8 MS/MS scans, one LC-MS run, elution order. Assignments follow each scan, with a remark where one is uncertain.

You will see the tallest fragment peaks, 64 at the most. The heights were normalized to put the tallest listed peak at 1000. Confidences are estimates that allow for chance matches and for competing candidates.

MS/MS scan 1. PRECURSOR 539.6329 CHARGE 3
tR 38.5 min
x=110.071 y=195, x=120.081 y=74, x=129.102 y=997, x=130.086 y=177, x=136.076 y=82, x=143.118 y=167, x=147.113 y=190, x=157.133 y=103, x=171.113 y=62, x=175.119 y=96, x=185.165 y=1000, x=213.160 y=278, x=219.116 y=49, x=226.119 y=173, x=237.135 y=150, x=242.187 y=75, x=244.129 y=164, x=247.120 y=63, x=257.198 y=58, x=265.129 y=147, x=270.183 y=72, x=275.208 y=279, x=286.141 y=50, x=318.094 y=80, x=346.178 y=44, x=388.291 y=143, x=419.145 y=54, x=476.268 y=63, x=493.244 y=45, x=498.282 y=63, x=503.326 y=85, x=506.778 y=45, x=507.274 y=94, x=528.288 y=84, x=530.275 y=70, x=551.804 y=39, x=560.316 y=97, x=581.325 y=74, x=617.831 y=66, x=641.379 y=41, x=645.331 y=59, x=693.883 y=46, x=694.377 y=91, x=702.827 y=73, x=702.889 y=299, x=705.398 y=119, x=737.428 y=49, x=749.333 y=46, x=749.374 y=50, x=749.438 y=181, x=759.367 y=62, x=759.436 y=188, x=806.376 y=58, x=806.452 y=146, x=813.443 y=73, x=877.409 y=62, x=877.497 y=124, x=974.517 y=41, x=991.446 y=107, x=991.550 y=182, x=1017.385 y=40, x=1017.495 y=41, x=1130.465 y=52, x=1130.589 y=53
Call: VLGLDKNATSDDIKK (prob. 90%)
Cleavages seen: 5 of 14 | Protein match: DnaJ homolog subfamily C member 5 (DNAJC5, Q9H3Z4) | Protein's organism: Homo sapiens
What each peak is:
129.102 → y1-H2O
130.086 → y1-NH3
147.113 → y1
185.165 → a2
213.160 → b2
242.187 → a3
257.198 → y2-H2O
270.183 → b3
275.208 → y2
286.141 → internal GLD
318.094 → internal SDD
388.291 → y3

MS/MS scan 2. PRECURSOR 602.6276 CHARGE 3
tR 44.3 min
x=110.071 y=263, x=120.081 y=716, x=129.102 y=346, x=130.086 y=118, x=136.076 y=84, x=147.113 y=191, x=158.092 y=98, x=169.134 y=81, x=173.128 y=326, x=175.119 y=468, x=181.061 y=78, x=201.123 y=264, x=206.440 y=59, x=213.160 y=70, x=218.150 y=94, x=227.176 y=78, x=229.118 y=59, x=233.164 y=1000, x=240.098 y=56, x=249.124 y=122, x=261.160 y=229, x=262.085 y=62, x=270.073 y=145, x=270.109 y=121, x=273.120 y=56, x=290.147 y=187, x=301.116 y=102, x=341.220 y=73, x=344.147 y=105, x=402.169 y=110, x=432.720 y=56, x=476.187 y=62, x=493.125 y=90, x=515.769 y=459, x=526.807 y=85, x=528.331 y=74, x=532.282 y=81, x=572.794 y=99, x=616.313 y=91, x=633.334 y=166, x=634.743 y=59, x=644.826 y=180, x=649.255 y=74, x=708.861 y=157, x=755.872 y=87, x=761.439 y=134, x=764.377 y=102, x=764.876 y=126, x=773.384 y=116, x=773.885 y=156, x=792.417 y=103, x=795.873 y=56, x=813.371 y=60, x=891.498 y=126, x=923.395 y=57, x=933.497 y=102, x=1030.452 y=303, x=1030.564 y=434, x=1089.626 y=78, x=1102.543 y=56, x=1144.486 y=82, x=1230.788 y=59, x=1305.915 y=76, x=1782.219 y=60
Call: LFEGAGSNPGDKTLEDR (prob. 90%)
Cleavages seen: 9 of 16 | Protein match: V-type proton ATPase subunit d 1 (ATP6V0D1, P61421) | Protein's organism: Homo sapiens
What each peak is:
120.081 → Imm-F
158.092 → y1-NH3
175.119 → y1
233.164 → a2
261.160 → b2
270.109 → internal PGD
273.120 → y2-NH3
290.147 → y2
402.169 → y3-NH3
515.769 → y9²⁺
532.282 → y4
572.794 → y10²⁺
616.313 → y11²⁺
633.334 → y5
644.826 → y12²⁺
764.377 → y15-H2O²⁺
764.876 → y15-H2O²⁺ iso1

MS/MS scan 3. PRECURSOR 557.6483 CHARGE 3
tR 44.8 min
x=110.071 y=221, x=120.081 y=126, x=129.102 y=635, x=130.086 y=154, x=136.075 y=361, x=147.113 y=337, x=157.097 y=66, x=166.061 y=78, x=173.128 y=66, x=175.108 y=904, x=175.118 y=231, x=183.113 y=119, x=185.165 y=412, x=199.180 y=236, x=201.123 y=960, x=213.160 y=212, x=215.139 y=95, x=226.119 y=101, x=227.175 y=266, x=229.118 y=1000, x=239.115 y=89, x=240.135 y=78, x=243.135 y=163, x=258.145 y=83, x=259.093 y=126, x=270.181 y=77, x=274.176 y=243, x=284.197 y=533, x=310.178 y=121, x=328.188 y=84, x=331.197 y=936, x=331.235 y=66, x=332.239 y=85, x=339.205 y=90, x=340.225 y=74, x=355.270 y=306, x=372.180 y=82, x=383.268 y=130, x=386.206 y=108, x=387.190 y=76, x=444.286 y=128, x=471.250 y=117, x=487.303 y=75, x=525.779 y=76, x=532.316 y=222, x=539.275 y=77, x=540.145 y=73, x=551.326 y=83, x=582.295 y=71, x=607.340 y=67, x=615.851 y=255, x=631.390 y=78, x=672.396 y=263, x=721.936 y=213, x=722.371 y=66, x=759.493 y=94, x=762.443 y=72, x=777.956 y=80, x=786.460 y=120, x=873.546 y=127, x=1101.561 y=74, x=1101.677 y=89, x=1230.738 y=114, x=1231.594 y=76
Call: VEVIEEVNKVKQEK (prob. 90%)
Cleavages seen: 5 of 13 | Protein match: Shootin-1 (SHTN1, A0MZ66) | Protein's organism: Homo sapiens
What each peak is:
129.102 → y1-H2O
130.086 → y1-NH3
147.113 → y1
201.123 → a2
229.118 → b2
258.145 → y2-H2O
310.178 → b3-H2O
328.188 → b3
372.180 → internal IEE
386.206 → y3-H2O
387.190 → y3-NH3
532.316 → y4
551.326 → y9²⁺

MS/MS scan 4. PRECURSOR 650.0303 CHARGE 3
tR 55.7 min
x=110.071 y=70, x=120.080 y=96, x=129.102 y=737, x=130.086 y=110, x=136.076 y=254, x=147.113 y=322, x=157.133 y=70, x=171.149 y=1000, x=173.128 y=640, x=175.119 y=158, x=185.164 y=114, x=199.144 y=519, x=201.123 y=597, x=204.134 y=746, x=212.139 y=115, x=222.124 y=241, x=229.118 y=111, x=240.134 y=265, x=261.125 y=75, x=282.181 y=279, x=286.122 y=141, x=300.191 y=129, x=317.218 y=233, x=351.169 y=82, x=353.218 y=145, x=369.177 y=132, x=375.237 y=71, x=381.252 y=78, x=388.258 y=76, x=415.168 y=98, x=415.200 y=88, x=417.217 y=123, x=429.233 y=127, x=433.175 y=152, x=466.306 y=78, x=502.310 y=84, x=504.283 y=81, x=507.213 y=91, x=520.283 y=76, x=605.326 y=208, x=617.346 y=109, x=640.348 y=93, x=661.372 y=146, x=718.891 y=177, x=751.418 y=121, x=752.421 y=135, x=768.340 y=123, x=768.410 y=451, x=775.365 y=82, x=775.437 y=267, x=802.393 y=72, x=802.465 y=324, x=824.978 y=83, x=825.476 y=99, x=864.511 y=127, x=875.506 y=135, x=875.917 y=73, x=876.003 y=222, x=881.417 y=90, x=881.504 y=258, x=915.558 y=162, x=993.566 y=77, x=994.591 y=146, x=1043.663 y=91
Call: VVTVLDYDKIGKNDAIGK (prob. 90%)
Cleavages seen: 6 of 17 | Protein match: Synaptotagmin-1 (SYT1, P21579) | Protein's organism: Homo sapiens
What each peak is:
129.102 → y1-H2O
130.086 → y1-NH3
136.076 → Imm-Y
147.113 → y1
171.149 → a2
199.144 → b2
204.134 → y2
282.181 → b3-H2O
300.191 → b3
317.218 → y3
381.252 → b4-H2O
388.258 → y4
429.233 → internal TVLD

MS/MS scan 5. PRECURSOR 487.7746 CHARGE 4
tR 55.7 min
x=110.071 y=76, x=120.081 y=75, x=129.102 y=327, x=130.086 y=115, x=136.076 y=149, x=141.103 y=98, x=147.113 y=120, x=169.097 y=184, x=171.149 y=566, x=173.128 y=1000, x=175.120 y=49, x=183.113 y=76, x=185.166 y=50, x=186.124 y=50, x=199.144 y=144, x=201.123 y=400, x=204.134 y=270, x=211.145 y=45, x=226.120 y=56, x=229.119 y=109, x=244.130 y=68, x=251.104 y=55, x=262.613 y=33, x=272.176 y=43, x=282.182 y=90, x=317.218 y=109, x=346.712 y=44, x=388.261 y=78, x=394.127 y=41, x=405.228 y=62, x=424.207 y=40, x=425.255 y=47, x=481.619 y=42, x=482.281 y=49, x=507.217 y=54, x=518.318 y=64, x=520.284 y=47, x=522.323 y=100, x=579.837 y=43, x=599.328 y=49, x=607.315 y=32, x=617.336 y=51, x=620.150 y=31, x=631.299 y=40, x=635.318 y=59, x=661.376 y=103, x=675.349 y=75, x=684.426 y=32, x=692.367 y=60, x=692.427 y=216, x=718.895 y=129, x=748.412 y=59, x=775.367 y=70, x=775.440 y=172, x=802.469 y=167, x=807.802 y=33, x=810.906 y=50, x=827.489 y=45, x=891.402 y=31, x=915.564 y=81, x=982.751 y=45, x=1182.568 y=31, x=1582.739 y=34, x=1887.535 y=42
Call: VVTVLDYDKIGKNDAIGK (prob. 90%)
Cleavages seen: 9 of 17 | Protein match: Synaptotagmin-1 (SYT1, P21579) | Protein's organism: Homo sapiens
What each peak is:
129.102 → y1-H2O
130.086 → y1-NH3
136.076 → Imm-Y
147.113 → y1
171.149 → a2
186.124 → y2-H2O
199.144 → b2
204.134 → y2
282.182 → b3-H2O
317.218 → y3
388.261 → y4
394.127 → internal DYD
520.284 → internal YDKI
522.323 → y10²⁺
579.837 → y11²⁺
599.328 → y6-H2O
617.336 → y6
661.376 → y12²⁺

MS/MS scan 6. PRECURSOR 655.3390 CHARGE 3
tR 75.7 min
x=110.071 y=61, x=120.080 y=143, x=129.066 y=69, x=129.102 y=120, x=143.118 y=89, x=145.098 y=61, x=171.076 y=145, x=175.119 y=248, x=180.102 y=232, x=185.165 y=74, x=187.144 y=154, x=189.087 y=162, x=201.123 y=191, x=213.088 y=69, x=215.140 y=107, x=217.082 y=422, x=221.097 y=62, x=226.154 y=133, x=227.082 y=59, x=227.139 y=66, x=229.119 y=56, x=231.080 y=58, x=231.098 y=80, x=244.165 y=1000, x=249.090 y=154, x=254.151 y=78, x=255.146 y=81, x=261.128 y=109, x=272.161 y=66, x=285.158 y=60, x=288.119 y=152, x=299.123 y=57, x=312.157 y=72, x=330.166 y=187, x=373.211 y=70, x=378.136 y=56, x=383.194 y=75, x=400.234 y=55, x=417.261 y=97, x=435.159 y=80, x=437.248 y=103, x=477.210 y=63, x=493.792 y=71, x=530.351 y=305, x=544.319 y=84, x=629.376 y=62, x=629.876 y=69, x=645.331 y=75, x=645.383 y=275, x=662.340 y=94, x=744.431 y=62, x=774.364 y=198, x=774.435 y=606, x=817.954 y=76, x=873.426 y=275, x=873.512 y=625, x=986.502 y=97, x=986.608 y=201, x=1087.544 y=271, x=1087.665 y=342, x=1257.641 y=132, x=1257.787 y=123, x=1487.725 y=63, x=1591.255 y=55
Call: TDIM(ox)TEGITIVEDINKR (prob. 99%)
Cleavages seen: 11 of 16 | Protein match: Syntaxin-binding protein 1 (STXBP1, P61764) | Protein's organism: Homo sapiens
What each peak is:
175.119 → y1
189.087 → a2
217.082 → b2
312.157 → b3-H2O
330.166 → b3
400.234 → y3-NH3
417.261 → y3
437.248 → y7²⁺
477.210 → b4
493.792 → y8²⁺
530.351 → y4
544.319 → y9²⁺
629.376 → y11²⁺
629.876 → y11²⁺ iso1
645.383 → y5

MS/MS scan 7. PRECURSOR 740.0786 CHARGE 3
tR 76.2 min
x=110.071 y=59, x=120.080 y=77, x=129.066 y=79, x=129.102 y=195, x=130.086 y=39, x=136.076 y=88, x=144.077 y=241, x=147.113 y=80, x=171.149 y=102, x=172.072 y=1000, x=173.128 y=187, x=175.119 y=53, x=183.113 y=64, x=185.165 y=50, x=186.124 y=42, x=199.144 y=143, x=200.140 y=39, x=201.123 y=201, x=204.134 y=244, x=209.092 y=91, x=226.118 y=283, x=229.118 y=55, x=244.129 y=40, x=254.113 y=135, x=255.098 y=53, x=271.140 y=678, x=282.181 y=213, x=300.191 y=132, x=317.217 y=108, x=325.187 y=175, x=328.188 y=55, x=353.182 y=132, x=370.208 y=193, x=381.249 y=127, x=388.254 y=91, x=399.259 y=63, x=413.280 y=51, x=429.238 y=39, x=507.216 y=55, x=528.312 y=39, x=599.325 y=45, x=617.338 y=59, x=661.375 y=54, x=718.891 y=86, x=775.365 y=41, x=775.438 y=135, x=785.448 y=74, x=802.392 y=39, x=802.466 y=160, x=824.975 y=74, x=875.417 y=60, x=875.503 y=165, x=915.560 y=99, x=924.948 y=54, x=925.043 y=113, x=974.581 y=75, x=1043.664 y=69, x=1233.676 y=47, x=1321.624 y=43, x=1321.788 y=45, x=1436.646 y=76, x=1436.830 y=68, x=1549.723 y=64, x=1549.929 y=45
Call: (carb)-QVVVTVLDYDKIGKNDAIGK (prob. 90%)
Cleavages seen: 7 of 19 | Protein match: Synaptotagmin-1 (SYT1, P21579) | Protein's organism: Homo sapiens
What each peak is:
129.102 → y1-H2O
130.086 → y1-NH3
136.076 → Imm-Y
144.077 → a1
147.113 → y1
171.149 → internal VV-CO
172.072 → b1
173.128 → internal VT-CO
183.113 → internal VT-H2O
186.124 → y2-H2O
199.144 → internal VV
201.123 → internal VT
204.134 → y2
229.118 → internal LD
244.129 → internal DK
254.113 → b2-NH3
271.140 → b2
300.191 → y3-NH3
317.217 → y3
328.188 → internal VLD
353.182 → b3-NH3
370.208 → b3
388.254 → y4
399.259 → internal VVVT

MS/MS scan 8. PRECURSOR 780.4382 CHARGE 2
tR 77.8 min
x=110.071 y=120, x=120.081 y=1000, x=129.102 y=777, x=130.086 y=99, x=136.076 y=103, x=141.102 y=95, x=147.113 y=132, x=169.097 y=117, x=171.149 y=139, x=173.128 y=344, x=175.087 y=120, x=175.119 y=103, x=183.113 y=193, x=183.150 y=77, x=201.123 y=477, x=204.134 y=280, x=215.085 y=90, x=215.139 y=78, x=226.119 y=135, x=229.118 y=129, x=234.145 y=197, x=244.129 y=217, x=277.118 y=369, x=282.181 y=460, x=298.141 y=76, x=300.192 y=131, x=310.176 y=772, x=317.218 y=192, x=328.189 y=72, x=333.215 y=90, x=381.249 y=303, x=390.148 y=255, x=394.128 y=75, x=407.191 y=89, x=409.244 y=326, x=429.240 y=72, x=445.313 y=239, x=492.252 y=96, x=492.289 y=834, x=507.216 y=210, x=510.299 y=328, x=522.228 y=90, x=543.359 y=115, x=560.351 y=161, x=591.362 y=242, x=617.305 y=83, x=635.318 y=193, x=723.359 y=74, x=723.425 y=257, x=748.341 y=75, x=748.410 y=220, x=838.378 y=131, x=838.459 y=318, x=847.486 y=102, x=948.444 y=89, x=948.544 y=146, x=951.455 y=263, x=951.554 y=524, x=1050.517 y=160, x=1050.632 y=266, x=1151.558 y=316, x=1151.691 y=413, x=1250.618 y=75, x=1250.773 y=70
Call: (pyro)-QVVVTVLDYDKIGK (prob. 65%); or (pyro)-QVVVTVLDYDKLGK (prob. 30%)
Mass alone cannot separate the I and L versions.
What each peak is for the first candidate:
129.102 → y1-H2O
130.086 → y1-NH3
136.076 → Imm-Y
147.113 → y1
183.113 → a2
204.134 → y2
282.181 → a3
300.192 → y3-NH3
310.176 → b3
317.218 → y3
328.189 → internal VLD
381.249 → a4
407.191 → internal YDK
409.244 → b4
445.313 → y4

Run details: This sample is of Homo sapiens origin. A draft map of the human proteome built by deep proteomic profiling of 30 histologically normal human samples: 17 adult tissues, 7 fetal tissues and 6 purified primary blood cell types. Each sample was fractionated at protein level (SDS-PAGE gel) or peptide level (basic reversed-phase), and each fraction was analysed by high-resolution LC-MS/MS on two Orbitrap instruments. The sample: clinical group: histologically normal; time: adult; material: frontal cortex; extract: basic reversed-phase peptide fractionation; method: basic reversed-phase fractionation, LTQ Orbitrap Elite; fraction: 13. Frag. method: HCD.